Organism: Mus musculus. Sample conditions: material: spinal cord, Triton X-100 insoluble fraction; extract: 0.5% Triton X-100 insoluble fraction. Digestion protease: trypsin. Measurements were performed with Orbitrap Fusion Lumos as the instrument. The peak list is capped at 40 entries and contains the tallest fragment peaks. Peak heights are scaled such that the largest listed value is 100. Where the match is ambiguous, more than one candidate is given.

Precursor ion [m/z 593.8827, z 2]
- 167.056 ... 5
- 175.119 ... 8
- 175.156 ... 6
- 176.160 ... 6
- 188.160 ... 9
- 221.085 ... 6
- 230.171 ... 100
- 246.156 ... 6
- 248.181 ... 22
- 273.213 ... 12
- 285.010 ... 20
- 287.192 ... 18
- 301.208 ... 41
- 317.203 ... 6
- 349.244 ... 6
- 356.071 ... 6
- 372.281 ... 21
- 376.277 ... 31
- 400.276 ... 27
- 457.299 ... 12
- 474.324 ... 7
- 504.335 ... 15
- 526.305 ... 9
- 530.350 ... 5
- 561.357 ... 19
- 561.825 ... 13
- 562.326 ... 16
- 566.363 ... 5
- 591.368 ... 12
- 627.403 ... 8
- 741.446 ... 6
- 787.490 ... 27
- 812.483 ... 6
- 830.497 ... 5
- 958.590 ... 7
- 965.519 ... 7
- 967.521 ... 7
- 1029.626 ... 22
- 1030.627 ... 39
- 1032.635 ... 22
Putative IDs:
  [+229.1629]-AVPVSQK[+229.1629], probability 99%
Elemental formula: C48[13C]8H97N11[15N]2O14 | Mass error: +1.8 ppm | Share of listed intensity explained: 46% | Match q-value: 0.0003 | Species: Mus musculus | Stretches of unproven order: P3-V4
Peak annotations:
mz,ion
230.17,tag ion
301.21,b1
376.28,y1
787.49,y5
400.28,b2
372.28,a2
504.34,y2
273.21,a1
591.37,y3